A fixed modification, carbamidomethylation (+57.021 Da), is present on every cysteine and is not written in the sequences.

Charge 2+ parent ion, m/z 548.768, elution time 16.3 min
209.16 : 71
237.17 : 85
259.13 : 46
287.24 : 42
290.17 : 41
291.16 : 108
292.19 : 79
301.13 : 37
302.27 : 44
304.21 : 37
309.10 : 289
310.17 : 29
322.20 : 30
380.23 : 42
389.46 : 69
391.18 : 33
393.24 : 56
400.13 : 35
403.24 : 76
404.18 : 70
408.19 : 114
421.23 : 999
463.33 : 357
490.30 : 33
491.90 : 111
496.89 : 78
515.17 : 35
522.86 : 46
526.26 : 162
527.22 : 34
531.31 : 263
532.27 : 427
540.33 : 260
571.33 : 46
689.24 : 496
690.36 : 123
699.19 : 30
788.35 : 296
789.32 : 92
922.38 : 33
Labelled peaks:
- y(2), 290.17
- b(3)-H2O, 291.16
- b(3), 309.10
- a(4), 380.23
- b(4)-NH3, 391.18
- b(4), 408.19
- y(7)++, 463.33
- y(8)++, 491.90
- y(4), 526.26
- y(4) isotope, 527.22
- b(5), 571.33
- y(5), 689.24
- y(5) isotope, 690.36
- y(6), 788.35
- b(8), 922.38
Candidates, best first:
1. NGHVYHVDR (0.99)
PTMs: none; Elemental formula: C47H69N17O14; Cleavages seen: 7 of 8; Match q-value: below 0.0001; Observed mass: 1095.521 Da

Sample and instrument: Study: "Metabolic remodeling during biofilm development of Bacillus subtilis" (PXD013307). Material from Bacillus subtilis subsp. subtilis NCIB 3610 = ATCC 6051 = DSM 10 was analysed. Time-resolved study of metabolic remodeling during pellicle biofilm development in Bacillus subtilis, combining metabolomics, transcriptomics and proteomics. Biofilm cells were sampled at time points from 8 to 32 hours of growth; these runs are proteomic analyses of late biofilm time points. The sample: strain: NCIB 3610; material: pellicle biofilm cells; time: 28 h. The protease used was trypsin. The fragments were produced by HCD. Fragment m/z values are accurate only to about 0.5.